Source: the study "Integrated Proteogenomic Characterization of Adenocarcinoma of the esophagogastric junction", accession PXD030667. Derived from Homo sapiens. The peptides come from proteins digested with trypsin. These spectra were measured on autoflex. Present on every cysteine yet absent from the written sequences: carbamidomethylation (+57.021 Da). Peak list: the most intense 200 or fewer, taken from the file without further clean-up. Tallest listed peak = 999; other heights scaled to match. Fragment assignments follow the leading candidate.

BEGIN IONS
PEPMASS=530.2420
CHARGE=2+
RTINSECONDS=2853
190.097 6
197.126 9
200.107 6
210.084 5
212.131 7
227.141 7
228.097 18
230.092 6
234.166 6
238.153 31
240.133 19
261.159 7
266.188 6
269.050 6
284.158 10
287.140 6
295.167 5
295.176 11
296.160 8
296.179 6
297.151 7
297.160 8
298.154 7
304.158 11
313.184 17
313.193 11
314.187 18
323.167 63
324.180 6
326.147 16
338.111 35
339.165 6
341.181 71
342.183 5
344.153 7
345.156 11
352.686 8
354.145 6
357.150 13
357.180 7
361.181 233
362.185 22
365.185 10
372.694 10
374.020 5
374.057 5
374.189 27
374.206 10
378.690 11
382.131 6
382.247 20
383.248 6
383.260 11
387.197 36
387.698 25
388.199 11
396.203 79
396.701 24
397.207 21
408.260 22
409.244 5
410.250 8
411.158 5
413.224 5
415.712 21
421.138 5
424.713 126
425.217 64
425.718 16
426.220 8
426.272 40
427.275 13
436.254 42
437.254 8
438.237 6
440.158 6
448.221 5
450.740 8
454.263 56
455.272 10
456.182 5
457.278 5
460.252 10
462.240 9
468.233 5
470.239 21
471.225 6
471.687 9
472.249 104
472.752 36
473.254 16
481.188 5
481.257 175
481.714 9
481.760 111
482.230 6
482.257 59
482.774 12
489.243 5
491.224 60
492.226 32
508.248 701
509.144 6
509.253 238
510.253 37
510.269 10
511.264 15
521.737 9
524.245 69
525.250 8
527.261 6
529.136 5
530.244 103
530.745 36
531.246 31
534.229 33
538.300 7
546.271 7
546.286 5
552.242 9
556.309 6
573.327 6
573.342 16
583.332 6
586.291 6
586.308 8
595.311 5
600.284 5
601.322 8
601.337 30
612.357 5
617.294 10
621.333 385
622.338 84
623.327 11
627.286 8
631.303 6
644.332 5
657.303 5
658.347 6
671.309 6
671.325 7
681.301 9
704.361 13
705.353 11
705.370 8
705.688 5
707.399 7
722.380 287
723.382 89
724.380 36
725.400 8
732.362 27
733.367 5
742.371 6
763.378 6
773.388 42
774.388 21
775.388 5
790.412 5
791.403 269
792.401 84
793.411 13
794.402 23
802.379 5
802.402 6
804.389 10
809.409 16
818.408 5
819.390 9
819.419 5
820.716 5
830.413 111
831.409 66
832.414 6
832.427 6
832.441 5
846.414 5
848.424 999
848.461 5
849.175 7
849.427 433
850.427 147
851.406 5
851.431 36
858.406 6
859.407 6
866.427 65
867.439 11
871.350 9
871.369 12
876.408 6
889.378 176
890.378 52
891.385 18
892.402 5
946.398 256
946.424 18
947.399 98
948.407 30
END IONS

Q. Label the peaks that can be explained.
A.
- y2 +ER, 304.158
- y3 +G, 361.181
- y4 +F, 508.248
- y5 +I, 621.333
- y6 +T, 722.380
- y7 +S(ph), 889.378
- y8 +G, 946.398
- b3 +IGS(ph), 338.111
- b5 +TI, 552.242
- y3-NH3, 344.153
- y4-NH3, 491.224
- y6-NH3, 705.353
- y6-H2O++, 352.686
- y7-H3PO4, 791.403
- y7-H2O, 871.369
- y7-H3PO4++, 396.203
- y8-H3PO4, 848.424
- y8-H3PO4++, 424.713
- b3-H3PO4, 240.133
- b4-H3PO4, 341.181
- b5-H3PO4, 454.263
- b5-H2O, 534.229
- b6-H3PO4, 601.337
- b6-H2O, 681.301
- b7-H3PO4, 658.347
- a5, 524.245
- prec-H3PO4++, 481.257
- prec-NH3++, 521.737
- prec++, 530.244
- IF internal, 261.159
- S(ph)T internal, 269.050
- b4-H3PO4 iso1, 342.183
- y3 iso1, 362.185
- y7-H3PO4++ iso1, 396.701
- y8-H3PO4++ iso1, 425.217
- y8-H3PO4++ iso2, 425.718
- y8-H3PO4++ iso3, 426.220
- prec-H3PO4++ iso1, 481.760
- y4-NH3 iso1, 492.226
- y4 iso1, 509.253
- y4 iso2, 510.253
- a5 iso1, 525.250
- prec++ iso1, 530.745
- prec++ iso2, 531.246
- y5 iso1, 622.338
- y6 iso1, 723.382
- y6 iso2, 724.380
- y7-H3PO4 iso1, 792.401
- y7-H3PO4 iso2, 793.411
- y8-H3PO4 iso1, 849.427
- y8-H3PO4 iso2, 850.427
- y8-H3PO4 iso3, 851.431
- y7 iso1, 890.378
- y7 iso2, 891.385
- y8 iso1, 947.399
- y8 iso2, 948.407

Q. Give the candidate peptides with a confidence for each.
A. IGS(ph)TIFGER
ID confidence: 99%